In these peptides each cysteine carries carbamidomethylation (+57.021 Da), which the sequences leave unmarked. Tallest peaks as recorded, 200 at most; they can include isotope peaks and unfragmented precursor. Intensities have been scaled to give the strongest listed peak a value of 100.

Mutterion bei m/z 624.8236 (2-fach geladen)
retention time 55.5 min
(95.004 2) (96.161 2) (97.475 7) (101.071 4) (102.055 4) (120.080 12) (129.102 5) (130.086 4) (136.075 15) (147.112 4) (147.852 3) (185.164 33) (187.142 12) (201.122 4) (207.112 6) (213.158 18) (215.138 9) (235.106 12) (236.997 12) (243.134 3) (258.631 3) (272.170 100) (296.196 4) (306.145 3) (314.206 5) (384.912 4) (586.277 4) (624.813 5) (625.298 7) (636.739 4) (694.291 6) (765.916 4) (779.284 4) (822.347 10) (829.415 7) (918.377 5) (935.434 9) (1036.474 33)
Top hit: IVTLQCFDPR
Match probability: 0.70
Alternatives: IVTIQCFDPR - 0.30
Assigned peaks (first sequence):
y2 272.170
y8 1036.474
a2 185.164
b2 213.158
immonium F 120.080
internal-TL-CO 187.142
y6 822.347
y7 935.434
internal-TL 215.138
y5 694.291
b3 314.206
internal-VT 201.122
b3-H2O 296.196
immonium Q 101.071

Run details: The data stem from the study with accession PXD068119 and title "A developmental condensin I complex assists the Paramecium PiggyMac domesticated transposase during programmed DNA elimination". This sample is of Paramecium tetraurelia origin. The study asks how the Paramecium PiggyMac (Pgm) domesticated transposase and its PgmL partners are targeted during programmed DNA elimination. Proximity labelling proteomes of Pgm and PgmL4a revealed condensin I subunits, and immunoprecipitations of a developmental condensin tested its physical links to the cleavage machinery. Proteins were cut into peptides with trypsin. Instrument | timsTOF Pro 2.